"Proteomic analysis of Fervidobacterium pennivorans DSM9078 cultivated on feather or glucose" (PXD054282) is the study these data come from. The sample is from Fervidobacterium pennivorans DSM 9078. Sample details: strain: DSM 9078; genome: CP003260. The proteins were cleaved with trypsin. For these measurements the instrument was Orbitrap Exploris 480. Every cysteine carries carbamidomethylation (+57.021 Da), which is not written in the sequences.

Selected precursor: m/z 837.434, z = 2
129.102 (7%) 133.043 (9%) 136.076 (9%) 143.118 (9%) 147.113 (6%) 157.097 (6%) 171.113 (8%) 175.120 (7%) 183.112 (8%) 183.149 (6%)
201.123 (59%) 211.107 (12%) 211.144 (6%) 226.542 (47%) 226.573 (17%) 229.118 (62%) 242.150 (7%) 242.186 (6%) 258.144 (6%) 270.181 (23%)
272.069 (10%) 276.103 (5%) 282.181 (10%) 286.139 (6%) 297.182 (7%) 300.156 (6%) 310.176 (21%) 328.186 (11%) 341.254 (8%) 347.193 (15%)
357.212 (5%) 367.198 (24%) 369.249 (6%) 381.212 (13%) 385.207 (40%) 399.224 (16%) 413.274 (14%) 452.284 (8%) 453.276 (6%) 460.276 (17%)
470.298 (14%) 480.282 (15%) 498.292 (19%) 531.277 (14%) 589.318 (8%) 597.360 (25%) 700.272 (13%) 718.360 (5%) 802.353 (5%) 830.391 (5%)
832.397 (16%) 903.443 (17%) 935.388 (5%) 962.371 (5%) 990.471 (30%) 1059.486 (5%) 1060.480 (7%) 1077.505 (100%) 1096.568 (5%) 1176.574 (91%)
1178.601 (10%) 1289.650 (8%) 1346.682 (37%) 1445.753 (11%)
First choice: EVVGIVSSANEELAEK
Probability: 0.99
Chemical formula: C71H120N18O28
Theoretical neutral mass: 1672.8519 Da
Share of listed intensity explained: 72%
Backbone bonds with an ion: 13 of 15
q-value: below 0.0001
Protein: L-glutamate gamma-semialdehyde dehydrogenase (Ferpe_1995, H9UEV0)
Residues: 70-85
Organism: Fervidobacterium pennivorans
Observed mass: 1672.853 Da
Termini: one end was not made by the enzyme
Order taken from the database: E1-V2, A14-E15
Peak labels:
147.113 → y1
347.193 → y3
460.276 → y4
589.318 → y5
718.360 → y6
832.397 → y7
903.443 → y8
990.471 → y9
1077.505 → y10
1176.574 → y11
1289.650 → y12
1346.682 → y13
1445.753 → y14
229.118 → b2
328.186 → b3
385.207 → b4
498.292 → b5
597.360 → b6
129.102 → y1-H2O
258.144 → y2-H2O
1059.486 → y10-H2O
1060.480 → y10-NH3
211.107 → b2-H2O
310.176 → b3-H2O
367.198 → b4-H2O
480.282 → b5-H2O
201.123 → a2
357.212 → a4
470.298 → a5
143.118 → internal-GI-CO
157.097 → internal-VG
171.113 → internal-GI
270.181 → internal-VGI
369.249 → internal-VVGI